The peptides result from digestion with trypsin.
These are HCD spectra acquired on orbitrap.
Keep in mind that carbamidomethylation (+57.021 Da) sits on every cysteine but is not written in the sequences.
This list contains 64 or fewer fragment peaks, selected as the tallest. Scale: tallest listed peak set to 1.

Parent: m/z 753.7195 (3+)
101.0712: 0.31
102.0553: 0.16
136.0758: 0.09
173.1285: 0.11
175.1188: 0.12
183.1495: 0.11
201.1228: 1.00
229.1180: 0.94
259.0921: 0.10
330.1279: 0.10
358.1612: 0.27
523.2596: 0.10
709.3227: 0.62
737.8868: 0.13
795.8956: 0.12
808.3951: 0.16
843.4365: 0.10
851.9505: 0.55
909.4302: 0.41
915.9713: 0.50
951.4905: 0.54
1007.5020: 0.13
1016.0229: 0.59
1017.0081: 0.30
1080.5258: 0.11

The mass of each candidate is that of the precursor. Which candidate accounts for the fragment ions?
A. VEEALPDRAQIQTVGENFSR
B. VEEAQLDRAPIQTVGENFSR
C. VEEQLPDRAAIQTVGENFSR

Best fit: B
b and y ions with a match: 11 for A, 13 for B and 10 for C.

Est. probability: 99%
Interpreted peaks: a2 at 201.1228, b2 at 229.1180, y6 at 709.3227, y18(2+) at 1016.0229, y15(2+) at 851.9505, y17(2+) at 951.4905, y16(2+) at 915.9713, y8 at 909.4302, imm(Q) at 101.0712, b3 at 358.1612, y7 at 808.3951, imm(E) at 102.0553, y13(2+) at 737.8868, y18-17(2+) at 1007.5020, y1 at 175.1188, b15-17(2+) at 795.8956, y19(2+) at 1080.5258, int(EEA) at 330.1279, y4 at 523.2596, y15-17(2+) at 843.4365, int(EE) at 259.0921